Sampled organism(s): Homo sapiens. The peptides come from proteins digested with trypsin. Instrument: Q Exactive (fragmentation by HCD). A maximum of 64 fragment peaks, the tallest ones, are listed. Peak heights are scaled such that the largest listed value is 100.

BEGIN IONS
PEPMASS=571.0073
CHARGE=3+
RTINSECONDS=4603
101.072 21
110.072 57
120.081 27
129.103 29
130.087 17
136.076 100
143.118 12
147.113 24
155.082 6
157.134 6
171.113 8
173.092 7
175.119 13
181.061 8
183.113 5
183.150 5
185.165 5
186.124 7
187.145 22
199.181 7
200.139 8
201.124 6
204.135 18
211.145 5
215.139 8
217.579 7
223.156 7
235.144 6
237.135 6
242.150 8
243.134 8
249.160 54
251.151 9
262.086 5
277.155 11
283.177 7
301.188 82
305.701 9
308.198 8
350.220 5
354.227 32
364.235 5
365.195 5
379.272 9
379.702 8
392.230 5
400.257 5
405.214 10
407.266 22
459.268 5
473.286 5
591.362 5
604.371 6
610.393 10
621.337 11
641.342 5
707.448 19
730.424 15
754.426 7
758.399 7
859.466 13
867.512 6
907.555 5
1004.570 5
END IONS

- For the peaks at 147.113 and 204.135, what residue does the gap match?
  It works out to 57.022, which fits glycine (G) (residue mass 57.021).

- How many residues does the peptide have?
  Length: 15 residues.

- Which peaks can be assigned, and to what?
  101.072 immonium Q
110.072 immonium H
129.103 y1-18
130.087 y1-17
136.076 immonium Y
147.113 y1
155.082 internal PG
183.150 internal PL-28
186.124 y2-18
204.135 y2
211.145 internal PL
223.156 internal HI-28
237.135 internal VH
242.150 internal LQ
249.160 a2
251.151 internal HI
277.155 b2
283.177 y3-18
301.188 y3
305.701 y6(2+)
308.198 internal PPL
350.220 internal VHI
354.227 y7(2+)
364.235 internal HIL
365.195 internal QVH
400.257 y4
405.214 b3
407.266 internal PPLV
604.371 y11(2+)
610.393 y6
641.342 b5
707.448 y7
754.426 b6
867.512 b7
1004.570 b8

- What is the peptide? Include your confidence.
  {"YLQVHILHPPLVPGK": 0.99}

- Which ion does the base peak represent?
  Ion: immonium Y. m/z: 136.076. Corresponds to the immonium ion of tyrosine.

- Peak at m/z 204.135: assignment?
  m/z 204.135: y2, the last 2 residues (GK), charge 1+.